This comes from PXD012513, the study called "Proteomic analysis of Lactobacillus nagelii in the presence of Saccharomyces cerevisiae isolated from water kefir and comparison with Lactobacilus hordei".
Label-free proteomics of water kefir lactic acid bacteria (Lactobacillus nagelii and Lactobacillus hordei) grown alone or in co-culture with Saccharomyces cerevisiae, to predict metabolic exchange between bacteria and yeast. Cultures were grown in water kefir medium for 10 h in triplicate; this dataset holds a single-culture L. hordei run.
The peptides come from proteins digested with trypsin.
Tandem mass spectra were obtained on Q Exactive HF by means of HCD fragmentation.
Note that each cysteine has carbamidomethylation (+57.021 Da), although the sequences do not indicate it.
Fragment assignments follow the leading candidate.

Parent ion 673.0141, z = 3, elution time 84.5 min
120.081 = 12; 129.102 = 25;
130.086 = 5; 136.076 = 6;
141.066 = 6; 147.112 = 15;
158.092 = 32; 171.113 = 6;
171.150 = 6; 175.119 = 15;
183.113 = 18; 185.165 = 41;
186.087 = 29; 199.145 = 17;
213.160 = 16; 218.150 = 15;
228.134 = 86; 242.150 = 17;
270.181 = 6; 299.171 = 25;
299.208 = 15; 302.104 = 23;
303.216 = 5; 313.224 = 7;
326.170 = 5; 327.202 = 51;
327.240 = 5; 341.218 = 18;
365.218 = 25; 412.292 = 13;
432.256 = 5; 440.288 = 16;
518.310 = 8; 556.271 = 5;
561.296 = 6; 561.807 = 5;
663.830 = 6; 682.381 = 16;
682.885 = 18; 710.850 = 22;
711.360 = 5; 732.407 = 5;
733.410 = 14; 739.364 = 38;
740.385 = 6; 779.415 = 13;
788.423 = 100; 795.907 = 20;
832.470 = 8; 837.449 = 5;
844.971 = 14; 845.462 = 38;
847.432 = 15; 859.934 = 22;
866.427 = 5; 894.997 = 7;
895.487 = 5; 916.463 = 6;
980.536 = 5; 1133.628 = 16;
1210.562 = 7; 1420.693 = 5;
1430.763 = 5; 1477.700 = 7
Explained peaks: 175.12 = y1 +R; 303.22 = y2 +K; 432.26 = y3 +E; 561.30 = y4 +E; 837.45 = y6 +YL; 1210.56 = y9 +DEE; 1420.69 = y11 +PL; 710.85 = y11++; 1477.70 = y12 +G; 739.36 = y12++; 795.91 = y13++ +I; 859.93 = y15++ +GA; 916.46 = y16++ +L; 186.09 = b2 +NA; 299.17 = b3 +L; 158.09 = a2; 242.15 = int(ALG); 326.17 = int(PLD); 136.08 = imm(Y)
Interpretation: NALGAIGPLDEEYLEEKR (confident, 99%)
Monoisotopic mass: 2016.0164 Da | Share of listed intensity explained: 27% | Bonds covered: 11 of 17 | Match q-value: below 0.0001 | Protein: Ornithine decarboxylase (BSQ49_00470, A0A3Q8C8B6) | Position in protein: 231-248 | Precursor neutral mass: 2016.020 Da | Stretches of unproven order: N1-A2, G4-A5, P8-L9, D10-E12, Y13-L14